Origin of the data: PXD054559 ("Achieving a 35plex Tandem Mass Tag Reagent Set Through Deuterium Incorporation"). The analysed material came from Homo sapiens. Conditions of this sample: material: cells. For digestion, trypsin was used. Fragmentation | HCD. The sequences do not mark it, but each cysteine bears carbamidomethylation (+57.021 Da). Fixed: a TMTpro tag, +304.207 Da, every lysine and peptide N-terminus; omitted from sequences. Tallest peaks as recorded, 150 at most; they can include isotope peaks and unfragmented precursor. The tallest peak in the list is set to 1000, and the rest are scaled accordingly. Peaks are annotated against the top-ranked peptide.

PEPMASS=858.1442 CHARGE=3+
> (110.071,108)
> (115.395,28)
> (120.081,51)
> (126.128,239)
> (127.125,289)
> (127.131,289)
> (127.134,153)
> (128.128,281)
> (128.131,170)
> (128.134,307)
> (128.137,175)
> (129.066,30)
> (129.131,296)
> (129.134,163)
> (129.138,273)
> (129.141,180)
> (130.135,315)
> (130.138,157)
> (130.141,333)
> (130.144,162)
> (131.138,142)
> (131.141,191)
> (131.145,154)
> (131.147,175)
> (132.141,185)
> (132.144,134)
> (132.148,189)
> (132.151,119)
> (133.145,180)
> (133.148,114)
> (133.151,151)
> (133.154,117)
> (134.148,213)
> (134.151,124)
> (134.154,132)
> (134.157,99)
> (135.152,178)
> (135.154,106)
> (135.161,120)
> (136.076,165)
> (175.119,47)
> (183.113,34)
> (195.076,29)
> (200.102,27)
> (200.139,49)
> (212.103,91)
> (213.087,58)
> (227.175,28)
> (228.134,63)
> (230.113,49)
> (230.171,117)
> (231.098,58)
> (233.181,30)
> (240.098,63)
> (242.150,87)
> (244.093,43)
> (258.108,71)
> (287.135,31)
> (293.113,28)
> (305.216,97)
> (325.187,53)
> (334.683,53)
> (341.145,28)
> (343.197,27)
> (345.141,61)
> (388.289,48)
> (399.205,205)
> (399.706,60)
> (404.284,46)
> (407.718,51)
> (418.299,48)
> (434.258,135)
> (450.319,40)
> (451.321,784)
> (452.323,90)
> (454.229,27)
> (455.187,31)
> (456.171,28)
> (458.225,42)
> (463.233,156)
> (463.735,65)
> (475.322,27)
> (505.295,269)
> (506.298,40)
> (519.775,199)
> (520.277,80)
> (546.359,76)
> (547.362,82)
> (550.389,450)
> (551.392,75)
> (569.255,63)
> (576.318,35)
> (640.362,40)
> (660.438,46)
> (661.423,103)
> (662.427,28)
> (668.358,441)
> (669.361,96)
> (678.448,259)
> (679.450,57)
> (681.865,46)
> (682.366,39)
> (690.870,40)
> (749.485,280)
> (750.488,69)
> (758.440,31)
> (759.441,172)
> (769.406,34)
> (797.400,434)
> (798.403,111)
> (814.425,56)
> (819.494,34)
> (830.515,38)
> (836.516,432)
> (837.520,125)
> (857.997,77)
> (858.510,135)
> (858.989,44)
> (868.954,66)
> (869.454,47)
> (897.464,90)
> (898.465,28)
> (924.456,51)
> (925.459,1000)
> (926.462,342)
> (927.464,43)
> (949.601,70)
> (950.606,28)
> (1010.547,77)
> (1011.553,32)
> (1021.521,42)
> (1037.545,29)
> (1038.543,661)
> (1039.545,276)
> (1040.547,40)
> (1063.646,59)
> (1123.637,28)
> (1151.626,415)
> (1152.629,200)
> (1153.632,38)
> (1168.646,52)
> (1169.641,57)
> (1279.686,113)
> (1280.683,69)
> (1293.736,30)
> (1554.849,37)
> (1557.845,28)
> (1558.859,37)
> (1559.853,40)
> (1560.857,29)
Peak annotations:
y1 451.321
y2 550.389
y3 678.448
y4 749.485
y5 836.516
y6 949.601
y7 1063.646
y9 1293.736
b1 434.258
b2 505.295
b3 668.358
b4 797.400
b5 925.459
b6 1038.543
b7 1151.626
b8 1279.686
y3-H2O 660.438
y3-NH3 661.423
y5-NH3 819.494
b6-NH3 1021.521
a3 640.362
a4 769.406
a5 897.464
a6 1010.547
a7 1123.637
int AQ 200.102
int NL-CO 200.139
int QT-H2O 212.103
int TE-H2O 213.087
int LL 227.175
int NL 228.134
int QT 230.113
int TE 231.098
int EQ-H2O 240.098
int QL 242.150
int EN 244.093
int EQ 258.108
int SAQ 287.135
int YE 293.113
int LQT-H2O 325.187
int LQT 343.197
int TEN 345.141
int TENL 458.225
Y immonium 136.076
whole tag 305.216
reporter 126.128
reporter 127.125
reporter 127.131
reporter 127.134
reporter 128.128
reporter 128.131
reporter 128.134
reporter 128.137
reporter 129.131
reporter 129.134
reporter 129.138
reporter 129.141
reporter 130.135
reporter 130.138
reporter 130.141
reporter 130.144
reporter 131.138
reporter 131.141
reporter 131.145
reporter 131.147
reporter 132.141
reporter 132.144
reporter 132.148
reporter 132.151
reporter 133.145
reporter 133.148
reporter 133.151
reporter 133.154
reporter 134.148
reporter 134.151
reporter 134.154
reporter 134.157
reporter 135.152
reporter 135.154
reporter 135.161
y1 M+1 452.323
b2 M+1 506.298
y2 M+1 551.392
y3-NH3 M+1 662.427
b3 M+1 669.361
y3 M+1 679.450
y4 M+1 750.488
b4 M+1 798.403
y5 M+1 837.520
a5 M+1 898.465
b5 M+1 926.462
b5 M+2 927.464
y6 M+1 950.606
a6 M+1 1011.553
b6 M+1 1039.545
b6 M+2 1040.547
b7 M+1 1152.629
b7 M+2 1153.632
b8 M+1 1280.683
Top hit: EAYEQLLQTENLSAQVK
Probability: 99%
Mods: only the fixed ones
Theoretical neutral mass: 2571.4041 Da
Error: +2.6 ppm
Cleavages seen: 15 of 16
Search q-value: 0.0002
Protein's organism: Homo sapiens
Stretches of unproven order: T9-E10